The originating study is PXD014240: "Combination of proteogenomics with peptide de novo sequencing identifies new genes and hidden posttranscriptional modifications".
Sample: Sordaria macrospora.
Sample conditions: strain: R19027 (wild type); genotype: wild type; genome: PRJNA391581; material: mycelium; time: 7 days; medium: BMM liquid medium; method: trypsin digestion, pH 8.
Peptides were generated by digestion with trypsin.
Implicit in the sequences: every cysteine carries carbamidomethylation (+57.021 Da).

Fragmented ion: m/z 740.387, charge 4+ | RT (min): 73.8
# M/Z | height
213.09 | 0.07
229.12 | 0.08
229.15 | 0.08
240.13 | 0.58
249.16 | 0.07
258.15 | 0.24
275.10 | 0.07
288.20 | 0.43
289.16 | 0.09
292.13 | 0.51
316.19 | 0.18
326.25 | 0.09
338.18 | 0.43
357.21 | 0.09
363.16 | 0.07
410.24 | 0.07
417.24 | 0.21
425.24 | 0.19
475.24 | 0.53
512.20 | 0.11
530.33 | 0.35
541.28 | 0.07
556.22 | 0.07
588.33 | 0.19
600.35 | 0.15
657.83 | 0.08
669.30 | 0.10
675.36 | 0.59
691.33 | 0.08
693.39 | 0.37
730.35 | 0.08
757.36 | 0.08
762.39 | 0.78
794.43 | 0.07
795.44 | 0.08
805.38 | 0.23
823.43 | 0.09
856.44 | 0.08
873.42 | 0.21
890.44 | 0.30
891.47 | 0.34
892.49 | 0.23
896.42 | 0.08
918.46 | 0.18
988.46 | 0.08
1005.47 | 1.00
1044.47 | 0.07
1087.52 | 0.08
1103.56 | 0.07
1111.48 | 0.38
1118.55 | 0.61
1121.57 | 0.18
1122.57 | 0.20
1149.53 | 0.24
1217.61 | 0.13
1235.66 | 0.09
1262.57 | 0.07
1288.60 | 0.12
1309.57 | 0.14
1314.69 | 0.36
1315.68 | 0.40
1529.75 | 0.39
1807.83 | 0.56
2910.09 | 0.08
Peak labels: 229.12 -> internal-ID, 240.13 -> b3-H2O, 258.15 -> b3, 289.16 -> y2, 338.18 -> y5²⁺, 357.21 -> b4, 410.24 -> b5-H2O, 425.24 -> internal-PVID, 475.24 -> y3, 541.28 -> b6-H2O, 588.33 -> y4, 657.83 -> y11²⁺, 675.36 -> y5, 757.36 -> b15-H2O²⁺, 762.39 -> y6, 873.42 -> y7-NH3, 890.44 -> b9, 988.46 -> y8-NH3, 1005.47 -> y8, 1044.47 -> b11-H2O, 1118.55 -> y9, 1217.61 -> y10, 1314.69 -> y11
Candidate peptides: {"GSIVAMTETGDVKQNLPVIDQSSLWNR": "90%"}
Modifications: none
Molecular formula: C127H208N36O43S
Calculated mass: 2957.4917 Da
Matched intensity: 48%
Bond coverage: 12 of 26
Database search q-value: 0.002
Protein: Translation elongation factor IF5A C-terminal domain-containing protein (SMACR_01601, A0A8S8ZZ67)
Residues: 114-140
Protein's organism: Sordaria macrospora
Precursor neutral mass: 2957.519 Da
Cleavage: one end was not made by the enzyme